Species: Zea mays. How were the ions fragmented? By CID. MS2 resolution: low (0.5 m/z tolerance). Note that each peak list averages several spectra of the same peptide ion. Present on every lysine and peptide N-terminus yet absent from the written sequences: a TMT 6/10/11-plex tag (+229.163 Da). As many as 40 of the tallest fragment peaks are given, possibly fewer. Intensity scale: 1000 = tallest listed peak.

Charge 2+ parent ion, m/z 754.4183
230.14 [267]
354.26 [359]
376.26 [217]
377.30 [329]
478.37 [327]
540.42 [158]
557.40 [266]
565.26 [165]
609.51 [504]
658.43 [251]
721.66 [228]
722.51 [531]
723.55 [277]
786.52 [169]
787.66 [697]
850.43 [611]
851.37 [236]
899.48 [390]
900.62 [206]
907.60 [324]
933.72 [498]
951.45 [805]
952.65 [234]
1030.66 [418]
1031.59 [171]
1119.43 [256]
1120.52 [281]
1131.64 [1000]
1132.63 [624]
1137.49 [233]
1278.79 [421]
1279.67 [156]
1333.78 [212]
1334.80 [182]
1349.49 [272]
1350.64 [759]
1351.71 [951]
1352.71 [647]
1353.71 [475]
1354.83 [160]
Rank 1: FTMLQTWPVR [confident, 99%]
PTMs: only the fixed ones | Molecular formula: C68[13C]4H111N16[15N]O16S | Calculated mass: 1506.8220 Da | Matched intensity: 53% | From protein: V-type proton ATPase catalytic subunit A (P49087) | Protein's organism: Zea mays | Residues whose order the peaks leave open: W7-V9
Explained peaks: y3-NH3 = 354.26, b1 = 377.30, b2 = 478.37, y4-NH3 = 540.42, y4 = 557.40, b3 = 609.51, y5 = 658.43, b4 = 722.51, b4 isotope = 723.55, y6 = 786.52, b5 = 850.43, b5 isotope = 851.37, y7 = 899.48, y7 isotope = 900.62, b6 = 951.45, y8 = 1030.66, y8 isotope = 1031.59, y9 = 1131.64, y9 isotope = 1132.63, b9 = 1333.78, b9 isotope = 1334.80